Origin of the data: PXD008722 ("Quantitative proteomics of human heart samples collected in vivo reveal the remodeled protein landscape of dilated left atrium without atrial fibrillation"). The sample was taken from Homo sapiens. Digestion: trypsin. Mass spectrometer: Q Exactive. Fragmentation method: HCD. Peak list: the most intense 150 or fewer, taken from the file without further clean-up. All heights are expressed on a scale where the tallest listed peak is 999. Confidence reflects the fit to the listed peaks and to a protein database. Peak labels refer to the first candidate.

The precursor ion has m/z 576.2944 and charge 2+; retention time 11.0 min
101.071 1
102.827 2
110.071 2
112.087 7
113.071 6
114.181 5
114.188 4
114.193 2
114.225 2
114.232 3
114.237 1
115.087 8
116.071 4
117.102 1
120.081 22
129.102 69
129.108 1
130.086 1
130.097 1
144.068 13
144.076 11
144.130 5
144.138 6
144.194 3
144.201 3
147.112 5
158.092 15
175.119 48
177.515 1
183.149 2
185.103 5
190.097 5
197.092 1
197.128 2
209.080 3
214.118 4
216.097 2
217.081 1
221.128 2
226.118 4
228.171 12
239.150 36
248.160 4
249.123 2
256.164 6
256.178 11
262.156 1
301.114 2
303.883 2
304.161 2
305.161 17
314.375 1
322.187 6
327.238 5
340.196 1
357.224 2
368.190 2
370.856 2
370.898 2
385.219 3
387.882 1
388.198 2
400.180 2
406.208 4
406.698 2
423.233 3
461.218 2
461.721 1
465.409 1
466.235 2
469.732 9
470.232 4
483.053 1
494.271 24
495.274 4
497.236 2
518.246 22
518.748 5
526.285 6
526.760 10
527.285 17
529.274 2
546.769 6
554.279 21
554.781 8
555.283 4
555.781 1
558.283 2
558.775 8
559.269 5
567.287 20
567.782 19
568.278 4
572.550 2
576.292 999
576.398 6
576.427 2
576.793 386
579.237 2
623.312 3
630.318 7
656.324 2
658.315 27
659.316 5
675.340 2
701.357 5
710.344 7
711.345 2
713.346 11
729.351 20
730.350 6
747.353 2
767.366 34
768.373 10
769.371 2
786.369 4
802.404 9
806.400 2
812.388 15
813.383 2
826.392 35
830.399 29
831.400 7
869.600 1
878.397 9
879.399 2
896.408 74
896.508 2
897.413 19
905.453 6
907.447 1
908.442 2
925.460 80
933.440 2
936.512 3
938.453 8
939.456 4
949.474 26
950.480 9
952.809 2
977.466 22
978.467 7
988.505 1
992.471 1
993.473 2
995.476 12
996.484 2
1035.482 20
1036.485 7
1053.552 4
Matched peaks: 175.119 is y1 +R, 322.187 is y2 +F, 423.233 is y3 +T, 494.271 is y4 +A, 623.312 is y5 +E, 710.344 is y6 +S, 767.366 is y7 +G, 896.408 is y8 +E, 526.760 is y9^2 +R, 256.178 is b2 +VR, 385.219 is b3 +E, 529.274 is b5 +GS, 658.315 is b6 +E, 729.351 is b7 +A, 830.399 is b8 +T, 977.466 is b9 +F, 158.092 is y1-NH3, 305.161 is y2-NH3, 406.208 is y3-NH3, 878.397 is y8-H2O, 1035.482 is y9-NH3, 518.246 is y9-NH3^2, 239.150 is b2-NH3, 368.190 is b3-NH3, 812.388 is b8-H2O, 406.698 is b8-H2O^2, 357.224 is a3, 630.318 is a6, 701.357 is a7, 802.404 is a8, 949.474 is a9, 567.287 is parent-H2O^2, 567.782 is parent-NH3^2, 576.292 is parent^2, 217.081 is internal-SE, 221.128 is internal-TF-CO, 249.123 is internal-TF, 112.087 is imm R-NH3, 120.081 is imm F, 495.274 is y4 M+1, 518.748 is y9-NH3^2 M+1, 576.793 is parent^2 M+1, 659.316 is b6 M+1, 711.345 is y6 M+1, 730.350 is b7 M+1, 768.373 is y7 M+1, 769.371 is y7 M+2, 831.400 is b8 M+1, 879.399 is y8-H2O M+1, 897.413 is y8 M+1, 950.480 is a9 M+1, 978.467 is b9 M+1, 1036.485 is y9-NH3 M+1
Assignment: VREGSEATFR
Probability: 99%
Mods: none
Chemical formula: C48H78N16O17
Calculated mass: 1150.5731 Da
Error: +1.0 ppm
Share of listed intensity explained: 79%
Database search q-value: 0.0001
Protein: Obscurin (OBSCN, Q5VST9)
Residues: 121-130
Taxon: Homo sapiens
Residues the ladder does not order: none